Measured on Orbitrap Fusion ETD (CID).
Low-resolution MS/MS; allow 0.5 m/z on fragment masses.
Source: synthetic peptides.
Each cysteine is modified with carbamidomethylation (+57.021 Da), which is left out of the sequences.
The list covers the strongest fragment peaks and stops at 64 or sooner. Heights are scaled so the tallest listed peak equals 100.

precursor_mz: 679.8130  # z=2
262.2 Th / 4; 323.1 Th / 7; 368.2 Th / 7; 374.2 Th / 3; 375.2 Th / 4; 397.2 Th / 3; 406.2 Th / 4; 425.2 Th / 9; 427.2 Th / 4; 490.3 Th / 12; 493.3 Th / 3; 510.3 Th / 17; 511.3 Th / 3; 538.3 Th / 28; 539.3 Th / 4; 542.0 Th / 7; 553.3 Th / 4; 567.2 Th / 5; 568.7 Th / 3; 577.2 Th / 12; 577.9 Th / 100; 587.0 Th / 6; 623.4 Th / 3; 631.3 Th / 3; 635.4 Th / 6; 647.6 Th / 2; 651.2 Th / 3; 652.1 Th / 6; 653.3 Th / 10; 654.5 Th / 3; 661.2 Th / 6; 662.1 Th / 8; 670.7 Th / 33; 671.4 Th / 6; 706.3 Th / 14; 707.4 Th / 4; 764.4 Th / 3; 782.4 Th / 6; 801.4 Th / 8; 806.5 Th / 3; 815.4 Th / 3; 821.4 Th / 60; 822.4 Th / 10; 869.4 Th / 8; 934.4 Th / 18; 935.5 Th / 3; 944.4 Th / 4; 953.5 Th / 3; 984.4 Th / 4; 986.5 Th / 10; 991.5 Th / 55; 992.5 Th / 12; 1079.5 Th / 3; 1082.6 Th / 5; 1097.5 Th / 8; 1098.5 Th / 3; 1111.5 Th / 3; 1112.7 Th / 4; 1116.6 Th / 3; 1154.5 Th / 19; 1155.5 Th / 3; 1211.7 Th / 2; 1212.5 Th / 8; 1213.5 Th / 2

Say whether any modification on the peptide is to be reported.
No modification to report.

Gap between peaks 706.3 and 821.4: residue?
The match is aspartate (D): gap 115.1, residue mass 115.0.

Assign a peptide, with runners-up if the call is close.
* GFYGLDESDLDK, probability 99%

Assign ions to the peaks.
{"262.2": "y2", "368.2": "b3", "375.2": "y3", "397.2": "a4", "425.2": "b4", "490.3": "y4", "510.3": "a5", "538.3": "b5", "539.3": "b5 iso1", "577.2": "y5", "577.9": "y10 2+", "635.4": "b6-H2O", "653.3": "b6", "654.5": "b6 iso1", "670.7": "prec-H2O 2+", "706.3": "y6", "707.4": "y6 iso1", "764.4": "b7-H2O", "782.4": "b7", "821.4": "y7", "822.4": "y7 iso1", "869.4": "b8", "934.4": "y8", "935.5": "y8 iso1", "984.4": "b9", "991.5": "y9", "992.5": "y9 iso1", "1079.5": "b10-H2O", "1097.5": "b10", "1098.5": "b10 iso1", "1154.5": "y10", "1155.5": "y10 iso1", "1212.5": "b11", "1213.5": "b11 iso1"}

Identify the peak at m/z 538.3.
m/z 538.3 is identified as b5, representing the first 5 residues (GFYGL), charge 1+.